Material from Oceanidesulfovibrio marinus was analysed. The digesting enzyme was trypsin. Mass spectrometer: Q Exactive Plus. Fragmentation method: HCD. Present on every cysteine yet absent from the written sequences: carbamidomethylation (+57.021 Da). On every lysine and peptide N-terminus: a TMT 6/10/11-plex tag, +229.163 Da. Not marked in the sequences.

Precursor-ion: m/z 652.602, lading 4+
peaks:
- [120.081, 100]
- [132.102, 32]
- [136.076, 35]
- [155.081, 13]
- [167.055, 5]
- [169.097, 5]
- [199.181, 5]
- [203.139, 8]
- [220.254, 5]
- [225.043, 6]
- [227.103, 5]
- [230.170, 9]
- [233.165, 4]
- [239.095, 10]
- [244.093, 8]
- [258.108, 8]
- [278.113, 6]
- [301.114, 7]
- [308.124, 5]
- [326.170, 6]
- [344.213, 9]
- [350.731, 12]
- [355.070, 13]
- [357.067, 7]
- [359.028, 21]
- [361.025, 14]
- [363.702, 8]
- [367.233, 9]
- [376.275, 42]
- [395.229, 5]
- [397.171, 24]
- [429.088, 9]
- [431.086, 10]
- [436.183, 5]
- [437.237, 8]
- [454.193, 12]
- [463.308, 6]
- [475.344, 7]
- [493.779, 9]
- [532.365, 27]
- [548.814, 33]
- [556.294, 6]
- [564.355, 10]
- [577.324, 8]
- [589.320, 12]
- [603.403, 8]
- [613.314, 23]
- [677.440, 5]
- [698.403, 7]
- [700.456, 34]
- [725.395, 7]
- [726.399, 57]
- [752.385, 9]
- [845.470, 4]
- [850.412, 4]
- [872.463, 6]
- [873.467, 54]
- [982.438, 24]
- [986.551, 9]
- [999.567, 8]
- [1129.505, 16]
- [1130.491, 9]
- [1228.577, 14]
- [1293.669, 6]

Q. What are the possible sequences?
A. EVMYN[+0.9840]DFVIIGPPSDPAGVK
Confidence: 0.95
Not ruled out: n/a

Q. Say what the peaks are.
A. 120.081: immonium F, 136.076: immonium Y, 155.081: internal GP, 169.097: internal PA, 230.170: whole tag, 350.731: y5++, 376.275: y1, 397.171: internal PPSD, 475.344: y2, 532.365: y3, 548.814: y9++, 577.324: y10++, 589.320: b3, 603.403: y4, 700.456: y5, 752.385: b4, 982.438: b6, 999.567: y8, 1129.505: b7, 1228.577: b8

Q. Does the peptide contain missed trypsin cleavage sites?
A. No, none.

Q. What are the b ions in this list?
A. b3, b4, b6, b7 and b8.

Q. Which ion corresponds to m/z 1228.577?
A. For m/z 1228.577, the assignment is b8: the first 8 residues (EVMYNDFV), charge 1+.